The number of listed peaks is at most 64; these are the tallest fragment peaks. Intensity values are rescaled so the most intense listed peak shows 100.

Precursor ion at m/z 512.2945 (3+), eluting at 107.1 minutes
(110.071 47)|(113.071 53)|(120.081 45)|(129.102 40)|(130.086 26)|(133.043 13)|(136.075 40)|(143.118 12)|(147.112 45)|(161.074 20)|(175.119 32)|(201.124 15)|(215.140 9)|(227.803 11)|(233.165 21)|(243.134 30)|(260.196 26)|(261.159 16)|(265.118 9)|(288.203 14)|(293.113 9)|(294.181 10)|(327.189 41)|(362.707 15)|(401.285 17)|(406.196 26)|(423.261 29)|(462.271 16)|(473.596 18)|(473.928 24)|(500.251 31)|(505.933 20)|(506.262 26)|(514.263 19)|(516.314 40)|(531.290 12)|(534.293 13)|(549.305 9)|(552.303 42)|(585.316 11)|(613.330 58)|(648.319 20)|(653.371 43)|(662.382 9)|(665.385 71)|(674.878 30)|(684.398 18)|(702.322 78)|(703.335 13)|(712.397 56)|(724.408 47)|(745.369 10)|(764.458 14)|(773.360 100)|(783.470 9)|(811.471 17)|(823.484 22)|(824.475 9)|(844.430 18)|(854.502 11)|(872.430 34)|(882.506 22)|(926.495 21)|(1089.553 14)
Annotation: 175.119 -> y1 +R; 288.203 -> y2 +I; 401.285 -> y3 +L; 516.314 -> y4 +D; 653.371 -> y5 +H; 327.189 -> y5++; 724.408 -> y6 +A; 362.707 -> y6++; 823.484 -> y7 +V; 500.251 -> b4; 613.330 -> b5 +L; 712.397 -> b6 +V; 811.471 -> b7 +V; 882.506 -> b8 +A; 684.398 -> a6; 783.470 -> a7; 854.502 -> a8; 110.071 -> imm. H
Putative IDs:
1. DRDLLVVAHDLIR - very strong
Modifications: none
Backbone bonds with an ion: 9 of 12
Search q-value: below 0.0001
Protein match: Protein FAM118A (Fam118a, Q91YN1)
Position in protein: 84-96
Protein's organism: Mus musculus
Observed mass: 1533.862 Da
Likely co-fragmented peptide: GMLREDAVLEYLK [z=3] - 147.112 -> y1; 260.196 -> y2; 423.261 -> y3; 552.303 -> y4; 665.385 -> y5; 702.322 -> b6; 764.458 -> y6; 773.360 -> b7; 872.430 -> b8

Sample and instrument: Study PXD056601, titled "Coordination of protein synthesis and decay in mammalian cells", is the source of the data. The analysed material came from Mus musculus. The proteins had been digested by trypsin. Data were collected with HCD fragmentation on Orbitrap Exploris 480.